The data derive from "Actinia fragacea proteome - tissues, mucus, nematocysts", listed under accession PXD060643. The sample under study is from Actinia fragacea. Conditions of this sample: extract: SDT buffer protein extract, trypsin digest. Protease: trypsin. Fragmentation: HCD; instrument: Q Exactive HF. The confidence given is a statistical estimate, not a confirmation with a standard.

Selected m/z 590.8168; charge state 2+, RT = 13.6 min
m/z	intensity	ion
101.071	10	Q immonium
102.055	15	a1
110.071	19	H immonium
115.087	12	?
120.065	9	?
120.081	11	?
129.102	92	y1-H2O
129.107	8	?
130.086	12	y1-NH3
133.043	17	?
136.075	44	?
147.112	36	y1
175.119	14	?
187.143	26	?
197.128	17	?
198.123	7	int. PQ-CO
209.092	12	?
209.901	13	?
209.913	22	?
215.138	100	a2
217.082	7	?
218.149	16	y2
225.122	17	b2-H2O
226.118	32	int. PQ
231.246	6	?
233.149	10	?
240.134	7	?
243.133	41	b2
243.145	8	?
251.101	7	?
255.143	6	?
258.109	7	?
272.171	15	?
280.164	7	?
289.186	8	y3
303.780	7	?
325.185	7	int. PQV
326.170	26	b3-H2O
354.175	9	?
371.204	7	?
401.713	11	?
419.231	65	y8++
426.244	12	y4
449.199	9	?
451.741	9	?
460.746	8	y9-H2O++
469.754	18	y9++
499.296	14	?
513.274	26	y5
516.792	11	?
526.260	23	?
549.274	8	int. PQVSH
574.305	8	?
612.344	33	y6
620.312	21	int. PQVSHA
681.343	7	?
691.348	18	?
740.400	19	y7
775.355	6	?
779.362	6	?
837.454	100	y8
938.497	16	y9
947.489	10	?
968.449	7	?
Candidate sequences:
  ELTPQVSHAAK [almost certain]
PTMs: none
Elemental formula: C51H85N15O17
Calculated monoisotopic mass: 1179.6248 Da
Matched intensity: 63%
Protein: Vinculin (LOC116293823, A0A6P8HPZ5)
Position in protein: 560-570
Measured neutral mass: 1179.619 Da
Residues the ladder does not order: E1-L2